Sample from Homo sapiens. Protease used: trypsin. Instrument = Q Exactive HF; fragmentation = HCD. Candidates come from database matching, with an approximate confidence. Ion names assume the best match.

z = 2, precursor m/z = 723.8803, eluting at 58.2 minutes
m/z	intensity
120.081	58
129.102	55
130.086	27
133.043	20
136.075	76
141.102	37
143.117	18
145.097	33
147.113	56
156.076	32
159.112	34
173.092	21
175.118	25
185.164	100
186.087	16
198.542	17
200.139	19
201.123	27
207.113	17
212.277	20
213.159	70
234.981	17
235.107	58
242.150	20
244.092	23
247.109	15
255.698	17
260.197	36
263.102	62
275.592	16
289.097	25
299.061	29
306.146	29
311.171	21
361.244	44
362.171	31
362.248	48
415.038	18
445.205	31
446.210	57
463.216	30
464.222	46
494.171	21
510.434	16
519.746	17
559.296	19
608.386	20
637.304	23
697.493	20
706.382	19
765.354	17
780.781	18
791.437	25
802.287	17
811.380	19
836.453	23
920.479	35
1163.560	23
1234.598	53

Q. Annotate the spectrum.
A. 147.11 y1, 260.20 y2, 791.44 y7, 920.48 y8, 1163.56 y10, 1234.60 y11, 213.16 b2, 129.10 y1-H2O, 130.09 y1-NH3, 185.16 a2, 120.08 Imm-F

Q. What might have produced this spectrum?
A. IVANEEGQQFALK
Assignment confidence: very strong, 99%